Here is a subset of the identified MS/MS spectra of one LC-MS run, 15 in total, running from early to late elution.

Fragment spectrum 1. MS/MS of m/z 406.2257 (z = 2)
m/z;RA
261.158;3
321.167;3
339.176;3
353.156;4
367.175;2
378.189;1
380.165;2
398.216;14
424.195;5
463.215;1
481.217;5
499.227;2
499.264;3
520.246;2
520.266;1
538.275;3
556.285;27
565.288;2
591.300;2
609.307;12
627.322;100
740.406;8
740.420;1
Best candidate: ALAGTHGGK
Match confidence: confident
Elemental formula: C34H58N12O11; Matched intensity: 85%; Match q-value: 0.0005; Measured neutral mass: 810.437 Da
Fragment matches: y3+ = 261.158, y4+ = 398.216, y5+ = 499.264, y6+ = 556.285, y7+ = 627.322, y8+ = 740.406, y6-H2O+ = 538.275, y7-H2O+ = 609.307, int GTHG = 353.156, int AGTH = 367.175

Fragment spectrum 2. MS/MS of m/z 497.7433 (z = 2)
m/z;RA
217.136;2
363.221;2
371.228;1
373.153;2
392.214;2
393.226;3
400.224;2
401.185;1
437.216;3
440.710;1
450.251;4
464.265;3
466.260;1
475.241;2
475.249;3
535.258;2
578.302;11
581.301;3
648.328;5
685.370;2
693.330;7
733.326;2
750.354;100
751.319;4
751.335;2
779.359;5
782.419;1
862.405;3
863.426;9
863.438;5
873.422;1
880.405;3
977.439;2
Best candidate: MIGDNAAFR
Match confidence: confident
Elemental formula: C42H67N13O13S; Matched intensity: 67%; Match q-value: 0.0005; Measured neutral mass: 993.472 Da
Fragment matches: y3+ = 393.226, y4+ = 464.265, y5+ = 578.302, y6+ = 693.330, y7+ = 750.354, y8+ = 863.438, y7-NH3+ = 733.326, a2+ = 217.136

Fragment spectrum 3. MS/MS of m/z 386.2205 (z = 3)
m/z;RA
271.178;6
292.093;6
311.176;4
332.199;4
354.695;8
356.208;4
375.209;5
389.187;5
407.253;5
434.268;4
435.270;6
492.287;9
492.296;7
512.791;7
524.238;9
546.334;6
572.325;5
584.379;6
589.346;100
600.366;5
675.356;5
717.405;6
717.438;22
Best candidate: DPNLKPGFLR
Match confidence: probable
Elemental formula: C53H85N15O14; Matched intensity: 65%; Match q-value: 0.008; Measured neutral mass: 1155.640 Da
Fragment matches: y3+ = 435.270, y4+ = 492.296, y5+ = 589.346, y6+ = 717.438, y2-NH3+ = 271.178, y5-NH3+ = 572.325, y7-NH3++ = 407.253, y9-NH3++ = 512.791

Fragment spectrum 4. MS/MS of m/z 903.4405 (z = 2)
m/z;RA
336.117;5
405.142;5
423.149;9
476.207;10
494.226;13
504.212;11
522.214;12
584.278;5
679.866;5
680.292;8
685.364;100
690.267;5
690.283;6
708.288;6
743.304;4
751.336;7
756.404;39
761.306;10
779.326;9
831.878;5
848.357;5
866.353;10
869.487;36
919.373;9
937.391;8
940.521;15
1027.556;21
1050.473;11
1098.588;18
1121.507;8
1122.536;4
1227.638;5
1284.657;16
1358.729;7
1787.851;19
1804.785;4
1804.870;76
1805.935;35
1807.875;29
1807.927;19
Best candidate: GYDSVGEASALAPANIDR
Match confidence: confident
Elemental formula: C76H120N22O29; Matched intensity: 63%; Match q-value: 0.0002; Measured neutral mass: 1804.866 Da
Fragment matches: y6+ = 685.364, y7+ = 756.404, y8+ = 869.487, y9+ = 940.521, y10+ = 1027.556, y11+ = 1098.588, y12+ = 1227.638, y13+ = 1284.657, b3+ = 336.117, b4+ = 423.149, b5+ = 522.214, b7+ = 708.288, b8+ = 779.326, b9+ = 866.353, b10+ = 937.391, b11+ = 1050.473, b12+ = 1121.507, b4-H2O+ = 405.142, b5-H2O+ = 504.212, b7-H2O+ = 690.267, b8-H2O+ = 761.306, b9-H2O+ = 848.357, b10-H2O+ = 919.373, a5+ = 494.226, a7+ = 680.292

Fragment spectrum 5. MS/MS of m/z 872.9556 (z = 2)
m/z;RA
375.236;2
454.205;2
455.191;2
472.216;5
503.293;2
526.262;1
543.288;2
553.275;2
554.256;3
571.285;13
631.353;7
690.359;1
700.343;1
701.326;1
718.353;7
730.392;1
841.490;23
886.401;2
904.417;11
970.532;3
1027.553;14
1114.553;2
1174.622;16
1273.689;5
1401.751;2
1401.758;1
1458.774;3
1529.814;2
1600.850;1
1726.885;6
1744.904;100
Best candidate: SGAAGQVFGEPIGAQSLR
Match confidence: confident
Elemental formula: C75H121N23O25; Matched intensity: 96%; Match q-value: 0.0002; Measured neutral mass: 1743.897 Da
Fragment matches: y3+ = 375.236, y4+ = 503.293, y6+ = 631.353, y8+ = 841.490, y9+ = 970.532, y10+ = 1027.553, y11+ = 1174.622, y12+ = 1273.689, y13+ = 1401.751, y14+ = 1458.774, y15+ = 1529.814, y16+ = 1600.850, b6+ = 472.216, b7+ = 571.285, b8+ = 718.353, b10+ = 904.417, b12+ = 1114.553, b6-H2O+ = 454.205, b6-NH3+ = 455.191, b7-H2O+ = 553.275, b7-NH3+ = 554.256, b8-H2O+ = 700.343, b8-NH3+ = 701.326, b10-H2O+ = 886.401, a7+ = 543.288, a8+ = 690.359, parent+ = 1744.904

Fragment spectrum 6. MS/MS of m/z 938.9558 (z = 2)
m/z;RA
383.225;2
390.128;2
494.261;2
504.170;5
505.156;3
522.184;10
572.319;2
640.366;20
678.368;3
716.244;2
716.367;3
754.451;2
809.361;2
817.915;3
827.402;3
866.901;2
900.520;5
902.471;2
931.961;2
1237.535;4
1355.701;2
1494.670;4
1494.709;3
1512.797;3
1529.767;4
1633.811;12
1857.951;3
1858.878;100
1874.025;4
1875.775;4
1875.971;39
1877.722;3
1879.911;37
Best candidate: QDYDPDKDFLPPDLAK
Match confidence: probable
Elemental formula: C85H125N19O29; Matched intensity: 24%; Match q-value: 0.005; Measured neutral mass: 1875.897 Da
Fragment matches: y6+ = 640.366, y8+ = 900.520, y10++ = 572.319, y12++ = 678.368, y14+ = 1633.811, b4+ = 522.184, b10+ = 1237.535, b3-NH3+ = 390.128, b4-H2O+ = 504.170, b4-NH3+ = 505.156, b6-H2O+ = 716.244, int PPDLA = 494.261

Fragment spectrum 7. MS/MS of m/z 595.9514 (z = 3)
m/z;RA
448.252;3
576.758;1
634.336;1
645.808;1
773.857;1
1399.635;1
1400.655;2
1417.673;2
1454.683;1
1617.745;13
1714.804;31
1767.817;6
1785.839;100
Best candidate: APAEQASSHSWWPFGK
Match confidence: probable
Elemental formula: C83H112N22O23; Matched intensity: 93%; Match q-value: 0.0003; Measured neutral mass: 1784.832 Da
Fragment matches: y4+ = 448.252, y5+ = 634.336, y12+ = 1417.673, y13++ = 773.857, y14+ = 1617.745, y15+ = 1714.804, b11++ = 576.758, parent+ = 1785.839

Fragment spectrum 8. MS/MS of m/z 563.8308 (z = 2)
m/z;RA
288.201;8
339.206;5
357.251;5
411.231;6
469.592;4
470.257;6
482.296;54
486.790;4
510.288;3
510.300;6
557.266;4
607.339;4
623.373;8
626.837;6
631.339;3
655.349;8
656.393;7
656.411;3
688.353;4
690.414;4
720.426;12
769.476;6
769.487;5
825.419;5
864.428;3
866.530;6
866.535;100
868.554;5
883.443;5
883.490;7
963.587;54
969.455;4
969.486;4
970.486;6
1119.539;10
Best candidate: YPPLAEVLPK
Match confidence: confident
Elemental formula: C55H87N11O14; Matched intensity: 63%; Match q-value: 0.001; Measured neutral mass: 1125.647 Da
Fragment matches: y3+ = 357.251, y6+ = 656.393, y7+ = 769.487, y8+ = 866.535, y9+ = 963.587, y9++ = 482.296, b8+ = 883.490, int PLAEVL = 623.373

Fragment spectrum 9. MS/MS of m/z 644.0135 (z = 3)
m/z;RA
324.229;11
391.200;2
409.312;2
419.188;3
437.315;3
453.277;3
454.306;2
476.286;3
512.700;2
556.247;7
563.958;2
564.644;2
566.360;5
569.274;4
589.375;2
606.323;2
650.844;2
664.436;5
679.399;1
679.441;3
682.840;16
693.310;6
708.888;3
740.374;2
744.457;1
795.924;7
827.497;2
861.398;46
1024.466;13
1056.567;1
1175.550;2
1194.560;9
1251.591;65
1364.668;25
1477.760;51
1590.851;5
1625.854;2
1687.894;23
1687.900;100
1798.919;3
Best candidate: LEPLLIGGLYPAHHEDR
Match confidence: confident
Elemental formula: C88H136N24O25; Matched intensity: 69%; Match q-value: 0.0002; Measured neutral mass: 1929.019 Da
Fragment matches: y3+ = 419.188, y4+ = 556.247, y5+ = 693.310, y7+ = 861.398, y8+ = 1024.466, y9++ = 569.274, y10+ = 1194.560, y11+ = 1251.591, y12+ = 1364.668, y12++ = 682.840, y13+ = 1477.760, y14+ = 1590.851, y14++ = 795.924, y15+ = 1687.894, b4+ = 453.277, b5+ = 566.360, b6+ = 679.441, y16-H2O+ = 1798.919, int PLL = 324.229, int GGLY = 391.200, int PLLI = 437.315

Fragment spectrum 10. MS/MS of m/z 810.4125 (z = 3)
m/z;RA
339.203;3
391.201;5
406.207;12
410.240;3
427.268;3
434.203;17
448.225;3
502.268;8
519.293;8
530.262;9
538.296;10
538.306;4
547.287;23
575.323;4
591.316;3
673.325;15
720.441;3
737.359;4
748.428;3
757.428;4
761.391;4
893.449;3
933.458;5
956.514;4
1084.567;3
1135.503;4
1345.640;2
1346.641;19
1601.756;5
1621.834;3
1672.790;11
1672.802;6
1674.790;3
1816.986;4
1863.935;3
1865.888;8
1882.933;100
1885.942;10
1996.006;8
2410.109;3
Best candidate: GVNYIPLAQQPLSDGDWSAELR
Match confidence: confident
Elemental formula: C108H165N29O35; Matched intensity: 78%; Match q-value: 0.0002; Measured neutral mass: 2428.216 Da
Fragment matches: y5+ = 575.323, y6+ = 761.391, y8+ = 933.458, y10+ = 1135.503, y12+ = 1345.640, y12++ = 673.325, y13++ = 737.359, y14+ = 1601.756, y15+ = 1672.790, y16++ = 893.449, y17+ = 1882.933, y18+ = 1996.006, b4+ = 434.203, b5+ = 547.287, b7+ = 757.428, b9+ = 956.514, b10+ = 1084.567, y17-NH3+ = 1865.888, b5-NH3+ = 530.262, a4+ = 406.207, a5+ = 519.293, int QPL = 339.203, int NYI = 391.201, int PLAQ = 410.240, int PLAQQ = 538.296

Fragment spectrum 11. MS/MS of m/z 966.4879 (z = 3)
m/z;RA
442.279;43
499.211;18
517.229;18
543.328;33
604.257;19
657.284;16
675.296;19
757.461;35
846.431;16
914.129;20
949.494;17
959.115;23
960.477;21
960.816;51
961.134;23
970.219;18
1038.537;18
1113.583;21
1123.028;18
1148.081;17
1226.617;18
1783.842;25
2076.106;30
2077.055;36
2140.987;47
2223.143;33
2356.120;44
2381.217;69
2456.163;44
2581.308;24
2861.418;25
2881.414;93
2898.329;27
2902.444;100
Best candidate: TGGTEASAFYIDDKIDVGNWTITPGIR
Match confidence: probable
Elemental formula: C129H197N33O43; Matched intensity: 54%; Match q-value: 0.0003; Measured neutral mass: 2896.442 Da
Fragment matches: y4+ = 442.279, y5+ = 543.328, y7+ = 757.461, y18+ = 2076.106, y18++ = 1038.537, y19+ = 2223.143, y21+ = 2381.217, y22++ = 1226.617, y23+ = 2581.308, b6+ = 517.229, b7+ = 604.257, b8+ = 675.296, b17+ = 1783.842, b20+ = 2140.987, b23+ = 2456.163, b6-H2O+ = 499.211, b8-H2O+ = 657.284, parent-H2O+++ = 960.477, parent-NH3+++ = 960.816

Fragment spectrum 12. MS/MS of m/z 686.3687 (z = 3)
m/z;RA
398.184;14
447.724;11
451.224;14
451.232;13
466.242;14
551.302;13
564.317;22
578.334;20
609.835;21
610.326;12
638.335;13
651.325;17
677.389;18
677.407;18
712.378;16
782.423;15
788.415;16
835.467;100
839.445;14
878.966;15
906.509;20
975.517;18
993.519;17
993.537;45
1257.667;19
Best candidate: GPQTVLWGPGASAGTILFER
Match confidence: probable
Elemental formula: C94H145N25O27; Matched intensity: 72%; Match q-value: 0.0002; Measured neutral mass: 2056.084 Da
Fragment matches: y3+ = 451.232, y4+ = 564.317, y5+ = 677.407, y7+ = 835.467, y8+ = 906.509, y9+ = 993.537, y12++ = 609.835, y13++ = 638.335, b7+ = 782.423, b8+ = 839.445, b10+ = 993.519, y13-H2O+ = 1257.667, b6-H2O+ = 578.334, b10-H2O+ = 975.517, int WGPG = 398.184

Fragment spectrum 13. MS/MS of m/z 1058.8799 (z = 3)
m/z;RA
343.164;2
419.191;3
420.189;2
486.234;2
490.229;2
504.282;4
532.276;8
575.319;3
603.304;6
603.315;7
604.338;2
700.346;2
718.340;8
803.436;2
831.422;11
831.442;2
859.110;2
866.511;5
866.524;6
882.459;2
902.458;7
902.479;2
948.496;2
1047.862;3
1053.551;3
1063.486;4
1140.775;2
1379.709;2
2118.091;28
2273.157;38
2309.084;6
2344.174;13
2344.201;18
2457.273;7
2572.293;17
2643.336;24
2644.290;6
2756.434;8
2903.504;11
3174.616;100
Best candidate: GDVFLADIAPLQSEHDESEALAGAVLTLHR
Match confidence: probable
Elemental formula: C139H220N38O47; Matched intensity: 75%; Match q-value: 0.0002; Measured neutral mass: 3173.618 Da
Fragment matches: y8+ = 866.524, y21+ = 2273.157, y22+ = 2344.201, y23+ = 2457.273, y24+ = 2572.293, y25+ = 2643.336, y26+ = 2756.434, y27+ = 2903.504, b4+ = 419.191, b5+ = 532.276, b6+ = 603.315, b7+ = 718.340, b8+ = 831.422, b9+ = 902.458, b22+ = 2309.084, a5+ = 504.282, a6+ = 575.319, parent+ = 3174.616

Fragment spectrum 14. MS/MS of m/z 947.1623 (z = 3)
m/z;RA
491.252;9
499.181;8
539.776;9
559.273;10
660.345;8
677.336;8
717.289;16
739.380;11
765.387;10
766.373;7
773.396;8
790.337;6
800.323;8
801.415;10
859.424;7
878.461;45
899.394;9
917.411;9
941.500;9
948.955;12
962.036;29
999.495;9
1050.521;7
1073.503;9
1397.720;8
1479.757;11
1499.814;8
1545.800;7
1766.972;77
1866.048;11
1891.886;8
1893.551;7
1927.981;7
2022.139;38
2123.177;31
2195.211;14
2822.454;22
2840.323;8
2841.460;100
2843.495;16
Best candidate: YGYDFATVGVPGLTFNTIYLSGDKIK
Match confidence: probable
Elemental formula: C134H199N29O39; Matched intensity: 39%; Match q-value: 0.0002; Measured neutral mass: 2838.465 Da
Fragment matches: y13+ = 1499.814, y16+ = 1766.972, y17+ = 1866.048, y18++ = 962.036, y19+ = 2022.139, y20+ = 2123.177, b4+ = 499.181, b6+ = 717.289, b8+ = 917.411, b10+ = 1073.503, b7-H2O+ = 800.323, b8-H2O+ = 899.394

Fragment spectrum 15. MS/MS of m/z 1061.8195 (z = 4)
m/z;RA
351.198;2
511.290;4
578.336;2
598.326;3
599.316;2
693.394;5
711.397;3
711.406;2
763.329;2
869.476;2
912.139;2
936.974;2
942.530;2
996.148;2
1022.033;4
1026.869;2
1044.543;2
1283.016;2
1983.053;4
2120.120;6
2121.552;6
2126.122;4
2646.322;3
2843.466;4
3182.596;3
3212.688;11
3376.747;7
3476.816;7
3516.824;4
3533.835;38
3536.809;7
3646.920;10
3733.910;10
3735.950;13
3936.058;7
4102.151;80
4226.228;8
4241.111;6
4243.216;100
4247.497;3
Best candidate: AAPASLSIGTYPELVKPSENVPPTYFSSVSPELFGHILTK
Match confidence: probable
Elemental formula: C197H303N45O59; Matched intensity: 45%; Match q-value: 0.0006; Measured neutral mass: 4243.249 Da
Fragment matches: y19+ = 2120.120, y29+ = 3212.688, y31+ = 3476.816, y32+ = 3533.835, y33+ = 3646.920, y35+++ = 1283.016, y38+ = 4102.151, b6+ = 511.290, b7+ = 598.326, b8+ = 711.406, b10+ = 869.476, y32-NH3+ = 3516.824, b8-H2O+ = 693.394

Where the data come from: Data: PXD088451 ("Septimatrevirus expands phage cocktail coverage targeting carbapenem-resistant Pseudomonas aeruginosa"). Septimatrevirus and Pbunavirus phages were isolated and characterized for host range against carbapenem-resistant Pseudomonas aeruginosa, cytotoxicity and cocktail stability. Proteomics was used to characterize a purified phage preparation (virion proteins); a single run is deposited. Digest: trypsin. Data were collected on timsTOF HT.